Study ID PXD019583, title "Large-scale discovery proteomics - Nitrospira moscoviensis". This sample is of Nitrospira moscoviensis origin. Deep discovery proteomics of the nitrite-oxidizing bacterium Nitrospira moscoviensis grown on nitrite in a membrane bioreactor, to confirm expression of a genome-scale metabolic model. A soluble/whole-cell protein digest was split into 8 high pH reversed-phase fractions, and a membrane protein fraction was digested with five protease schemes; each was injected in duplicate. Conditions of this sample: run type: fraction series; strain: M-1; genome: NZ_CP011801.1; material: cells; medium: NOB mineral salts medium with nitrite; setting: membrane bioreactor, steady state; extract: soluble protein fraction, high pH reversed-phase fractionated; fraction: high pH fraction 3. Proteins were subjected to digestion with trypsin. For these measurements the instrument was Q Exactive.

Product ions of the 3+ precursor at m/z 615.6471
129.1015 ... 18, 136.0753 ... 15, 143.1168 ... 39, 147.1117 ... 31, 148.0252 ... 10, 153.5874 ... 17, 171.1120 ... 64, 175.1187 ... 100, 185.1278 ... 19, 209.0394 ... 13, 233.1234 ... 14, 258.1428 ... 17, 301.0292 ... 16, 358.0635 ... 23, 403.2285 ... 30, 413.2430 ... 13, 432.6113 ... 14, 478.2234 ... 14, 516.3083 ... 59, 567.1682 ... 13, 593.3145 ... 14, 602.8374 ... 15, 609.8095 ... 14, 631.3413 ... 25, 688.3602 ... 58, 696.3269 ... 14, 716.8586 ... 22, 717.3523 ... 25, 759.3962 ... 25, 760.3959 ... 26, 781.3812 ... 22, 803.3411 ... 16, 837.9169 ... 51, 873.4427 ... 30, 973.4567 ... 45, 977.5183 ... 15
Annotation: y1 at 175.1187, y3 at 403.2285, y4 at 516.3083, y5 at 631.3413, y6 at 688.3602, y7 at 759.3962, y13++ at 716.8586, y14++ at 781.3812, y15++ at 837.9169, y16++ at 873.4427, b2 at 171.1120, b4 at 413.2430, b9 at 973.4567, a2 at 143.1168, internal-AL at 185.1278
Peptide: VALENTPPELAGDIIDR with a sodium ion in place of a proton (+21.982 Da); the site is not settled
Assignment confidence: 0.90
Lower-ranked matches: none in contention
Species: Nitrospira moscoviensis